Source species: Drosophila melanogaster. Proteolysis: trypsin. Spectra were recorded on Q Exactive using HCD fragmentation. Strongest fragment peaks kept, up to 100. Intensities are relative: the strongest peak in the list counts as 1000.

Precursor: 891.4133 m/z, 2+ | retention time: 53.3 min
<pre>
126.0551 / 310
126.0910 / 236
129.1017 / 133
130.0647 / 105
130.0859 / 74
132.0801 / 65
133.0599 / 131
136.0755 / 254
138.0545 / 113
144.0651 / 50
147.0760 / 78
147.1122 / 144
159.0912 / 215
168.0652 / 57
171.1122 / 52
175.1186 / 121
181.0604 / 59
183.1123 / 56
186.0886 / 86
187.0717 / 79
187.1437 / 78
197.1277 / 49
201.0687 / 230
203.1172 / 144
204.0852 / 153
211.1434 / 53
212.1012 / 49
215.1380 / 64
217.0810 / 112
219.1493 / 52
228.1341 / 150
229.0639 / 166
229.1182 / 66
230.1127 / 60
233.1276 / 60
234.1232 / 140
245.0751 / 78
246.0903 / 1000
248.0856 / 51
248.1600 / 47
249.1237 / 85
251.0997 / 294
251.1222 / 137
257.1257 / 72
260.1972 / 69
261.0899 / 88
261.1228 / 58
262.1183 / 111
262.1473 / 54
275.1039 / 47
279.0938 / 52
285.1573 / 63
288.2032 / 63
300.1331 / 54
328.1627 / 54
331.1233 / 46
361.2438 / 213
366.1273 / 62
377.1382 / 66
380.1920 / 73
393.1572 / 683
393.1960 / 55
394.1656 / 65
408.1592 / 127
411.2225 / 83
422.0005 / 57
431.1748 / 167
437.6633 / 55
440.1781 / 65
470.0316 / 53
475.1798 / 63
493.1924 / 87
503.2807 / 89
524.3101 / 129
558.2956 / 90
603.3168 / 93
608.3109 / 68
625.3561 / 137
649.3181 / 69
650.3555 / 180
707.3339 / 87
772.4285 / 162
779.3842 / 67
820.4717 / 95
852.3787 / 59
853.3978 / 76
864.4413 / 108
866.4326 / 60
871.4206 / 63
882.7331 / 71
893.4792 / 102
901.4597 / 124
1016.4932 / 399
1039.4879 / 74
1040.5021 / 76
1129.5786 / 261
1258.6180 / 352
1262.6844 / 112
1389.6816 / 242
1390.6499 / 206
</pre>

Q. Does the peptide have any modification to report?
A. No modification to report.

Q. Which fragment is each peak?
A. 147.1122 [y1 +K] | 260.1972 [y2 +L] | 361.2438 [y3 +T] | 524.3101 [y4 +Y] | 625.3561 [y5 +T] | 772.4285 [y6 +F] | 901.4597 [y7 +E] | 1016.4932 [y8 +D] | 1129.5786 [y9 +I] | 1258.6180 [y10 +E] | 246.0903 [b2 +MN] | 393.1572 [b3 +F] | 129.1017 [y1-H2O] | 130.0859 [y1-NH3] | 229.0639 [b2-NH3] | 408.1592 [internal FME] | 493.1924 [internal DEFT] | 136.0755 [Imm-Y]

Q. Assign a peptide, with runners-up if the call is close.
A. MNFMEIDEFTYTLK
Estimated confidence: high, 99%

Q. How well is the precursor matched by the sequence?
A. +3.8 ppm, based on a calculated m/z of 891.4099.

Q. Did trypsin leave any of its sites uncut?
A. No, none.

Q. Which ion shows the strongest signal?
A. m/z 246.0903 represents b2, namely the first 2 residues (MN), charge 1+.

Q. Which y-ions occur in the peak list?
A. y1, y2, y3, y4, y5, y6, y7, y8, y9 and y10.